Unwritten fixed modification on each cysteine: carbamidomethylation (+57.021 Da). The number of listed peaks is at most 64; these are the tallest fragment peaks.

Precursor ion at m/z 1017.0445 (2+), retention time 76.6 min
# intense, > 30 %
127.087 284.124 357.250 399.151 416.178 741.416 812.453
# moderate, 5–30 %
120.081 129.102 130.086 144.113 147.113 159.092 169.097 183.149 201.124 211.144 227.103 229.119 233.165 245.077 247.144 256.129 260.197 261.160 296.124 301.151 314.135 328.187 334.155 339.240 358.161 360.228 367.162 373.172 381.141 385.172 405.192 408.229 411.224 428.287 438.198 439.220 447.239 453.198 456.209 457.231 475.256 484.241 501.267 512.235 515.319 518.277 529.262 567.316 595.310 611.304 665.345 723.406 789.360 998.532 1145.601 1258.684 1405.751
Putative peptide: (+43.01)-KEDLVFIFWAPESAPLK
Estimated probability: 0.95
Mods: carbamylation on the N-terminus | Formula: C98H145N21O26 | Order not shown by the fragments: K1-E2, P11-E12
Interpreted peaks:
imm. F: 120.081
y1-H2O: 129.102
y1-NH3: 130.086
a1: 144.113
y1: 147.113
imm. W: 159.092
int(AP): 169.097
int(PL-CO): 183.149
int(DL-CO): 201.124
int(PL): 211.144
int(PE): 227.103
int(DL): 229.119
int(FI-CO): 233.165
int(ED): 245.077
int(VF): 247.144
int(SAP): 256.129
y2: 260.197
int(FI): 261.160
b2-NH3: 284.124
int(PES-H2O): 296.124
b2: 301.151
int(PES): 314.135
int(DLV): 328.187
int(FW): 334.155
y3-H2O: 339.240
y3: 357.250
int(EDL): 358.161
int(LVF): 360.228
int(APES): 385.172
b3-NH3: 399.151
int(FWA): 405.192
int(FIF): 408.229
b3: 416.178
y4: 428.287
int(IFW): 447.239
int(EDLV): 457.231
int(DLVF): 475.256
a4: 501.267
b4-NH3: 512.235
y5: 515.319
b8^2: 518.277
b4: 529.262
int(PESAPL): 595.310
b5-NH3: 611.304
y7-H2O: 723.406
y7: 741.416
y8: 812.453
y9: 998.532
y10: 1145.601
y11: 1258.684
y12: 1405.751

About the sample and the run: Species of origin: Homo sapiens. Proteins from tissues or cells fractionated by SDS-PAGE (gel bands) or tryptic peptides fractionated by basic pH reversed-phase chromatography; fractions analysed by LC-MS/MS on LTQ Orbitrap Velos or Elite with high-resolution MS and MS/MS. Experimental condition: clinical group: histologically normal; time: adult; material: CD4+ T cells; extract: SDS-PAGE gel protein fractionation; method: gel fractionation, LTQ Orbitrap Velos; fraction: 13. Proteins were cut into peptides with trypsin. Fragmentation = HCD.